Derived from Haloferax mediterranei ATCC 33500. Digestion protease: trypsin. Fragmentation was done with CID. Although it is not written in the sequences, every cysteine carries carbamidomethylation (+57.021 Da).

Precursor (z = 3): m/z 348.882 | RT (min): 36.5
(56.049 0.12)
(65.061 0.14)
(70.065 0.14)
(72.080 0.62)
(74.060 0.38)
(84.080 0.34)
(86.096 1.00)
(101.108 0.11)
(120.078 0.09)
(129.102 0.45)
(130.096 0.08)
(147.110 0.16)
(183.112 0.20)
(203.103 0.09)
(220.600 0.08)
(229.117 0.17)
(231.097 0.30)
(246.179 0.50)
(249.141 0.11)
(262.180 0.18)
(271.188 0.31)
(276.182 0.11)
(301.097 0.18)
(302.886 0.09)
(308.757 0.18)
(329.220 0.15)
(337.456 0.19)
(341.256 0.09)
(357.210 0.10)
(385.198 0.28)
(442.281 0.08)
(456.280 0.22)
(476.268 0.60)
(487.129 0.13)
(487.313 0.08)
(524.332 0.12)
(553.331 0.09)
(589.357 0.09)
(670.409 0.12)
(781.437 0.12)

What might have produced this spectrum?
VKVEITEVK, probability 0.99

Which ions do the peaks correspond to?
147.110 y1 +K; 74.060 y1^2; 246.179 y2 +V; 476.268 y4 +TE; 589.357 y5 +I; 456.280 b4; 670.409 b6 +IT; 129.102 y1-18; 357.210 y3-18; 276.182 b5-18^2; 781.437 b7-18; 203.103 TE-28 internal; 229.117 VE internal; 231.097 TE internal; 72.080 imm. V; 84.080 imm. K-17; 86.096 imm. L/I; 101.108 imm. K

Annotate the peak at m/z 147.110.
You are looking at y1 at m/z 147.110, which corresponds to the last residue (K), charge 1+.

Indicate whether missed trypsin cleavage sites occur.
The peptide has 1, after K2.